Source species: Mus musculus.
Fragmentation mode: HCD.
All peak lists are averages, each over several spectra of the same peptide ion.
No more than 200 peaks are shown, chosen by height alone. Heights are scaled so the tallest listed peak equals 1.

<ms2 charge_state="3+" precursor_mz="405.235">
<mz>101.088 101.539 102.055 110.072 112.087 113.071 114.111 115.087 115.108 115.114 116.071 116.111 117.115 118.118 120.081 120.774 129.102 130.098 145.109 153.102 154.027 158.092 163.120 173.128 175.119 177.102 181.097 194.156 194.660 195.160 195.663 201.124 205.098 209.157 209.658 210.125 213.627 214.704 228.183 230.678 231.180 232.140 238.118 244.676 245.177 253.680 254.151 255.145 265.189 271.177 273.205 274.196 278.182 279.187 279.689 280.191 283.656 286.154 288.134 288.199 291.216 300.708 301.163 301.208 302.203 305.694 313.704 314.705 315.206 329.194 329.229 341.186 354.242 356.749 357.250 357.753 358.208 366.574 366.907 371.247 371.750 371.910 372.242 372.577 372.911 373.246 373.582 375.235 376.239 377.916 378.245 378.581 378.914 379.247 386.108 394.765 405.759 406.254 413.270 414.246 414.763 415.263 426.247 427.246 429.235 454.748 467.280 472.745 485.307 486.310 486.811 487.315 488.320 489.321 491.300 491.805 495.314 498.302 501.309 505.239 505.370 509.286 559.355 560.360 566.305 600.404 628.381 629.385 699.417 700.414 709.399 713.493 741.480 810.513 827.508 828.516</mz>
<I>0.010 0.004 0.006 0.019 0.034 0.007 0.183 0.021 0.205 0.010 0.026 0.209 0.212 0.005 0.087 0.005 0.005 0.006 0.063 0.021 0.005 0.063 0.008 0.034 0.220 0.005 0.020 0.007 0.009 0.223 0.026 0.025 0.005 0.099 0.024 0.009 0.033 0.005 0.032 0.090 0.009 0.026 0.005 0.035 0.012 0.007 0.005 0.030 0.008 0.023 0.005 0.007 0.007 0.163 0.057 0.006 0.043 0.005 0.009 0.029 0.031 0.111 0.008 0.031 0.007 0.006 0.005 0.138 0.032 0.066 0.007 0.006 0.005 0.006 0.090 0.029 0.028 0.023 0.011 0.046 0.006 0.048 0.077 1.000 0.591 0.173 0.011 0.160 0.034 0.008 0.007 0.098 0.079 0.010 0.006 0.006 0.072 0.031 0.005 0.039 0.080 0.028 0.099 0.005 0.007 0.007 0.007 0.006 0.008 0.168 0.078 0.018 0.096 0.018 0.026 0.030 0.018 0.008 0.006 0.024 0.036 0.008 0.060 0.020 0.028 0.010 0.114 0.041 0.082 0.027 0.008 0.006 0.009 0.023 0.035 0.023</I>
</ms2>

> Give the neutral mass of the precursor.
First m/z − 1.00728, then × 3: 1212.683 Da.

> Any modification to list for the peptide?
Yes. Mods: an iTRAQ 4-plex tag on the N-terminus, an iTRAQ 4-plex tag on K1 and phosphorylation on S3.

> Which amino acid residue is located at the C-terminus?
Arginine, written R.

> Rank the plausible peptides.
[+144.1021]-K[+144.1021]AS[+79.9663]AISIR 99%

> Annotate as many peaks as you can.
m/z 372.577: precursor-H3PO4(3+)
m/z 372.911: precursor-H3PO4(3+) iso1
m/z 175.119: y1
m/z 117.115: reporter
m/z 116.111: reporter
m/z 115.108: reporter
m/z 114.111: reporter
m/z 373.246: precursor-H3PO4(3+) iso2
m/z 279.187: b3-H3PO4(2+)
m/z 375.235: y3
m/z 314.705: b4-H3PO4(2+)
m/z 209.157: b1(2+)
m/z 488.320: y4
m/z 699.417: y7-H3PO4
m/z 414.763: b6-H3PO4(2+)
m/z 158.092: y1-NH3
m/z 145.109: cleaved tag
m/z 559.355: y5
m/z 279.689: b3-H3PO4(2+) iso1
m/z 371.247: b5-H3PO4(2+)
m/z 244.676: b2(2+)
m/z 376.239: y3 iso1
m/z 112.087: imm(R-NH3)
m/z 173.128: IS-CO internal
m/z 315.206: b4-H3PO4(2+) iso1
m/z 415.263: b6-H3PO4(2+) iso1
m/z 358.208: y3-NH3
m/z 700.414: y7-H3PO4 iso1
m/z 201.124: IS internal
m/z 209.658: b1(2+) iso1
m/z 271.177: y2-NH3
m/z 560.360: y5 iso1
m/z 489.321: y4 iso1
m/z 245.177: b2(2+) iso1
m/z 373.582: precursor-H3PO4(3+) iso3
m/z 115.114: reporter
m/z 741.480: b5-H3PO4
m/z 454.748: b6-H2O(2+)
m/z 371.750: b5-H3PO4(2+) iso1
m/z 280.191: b3-H3PO4(2+) iso2
m/z 118.118: reporter iso1

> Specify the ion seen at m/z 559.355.
Assignment for m/z 559.355: y5, i.e. the last 5 residues (AISIR), charge 1+.

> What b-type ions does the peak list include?
b1 and b2.

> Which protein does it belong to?
PEST proteolytic signal-containing nuclear protein (Pcnp, Q6P8I4), residues 82 to 89.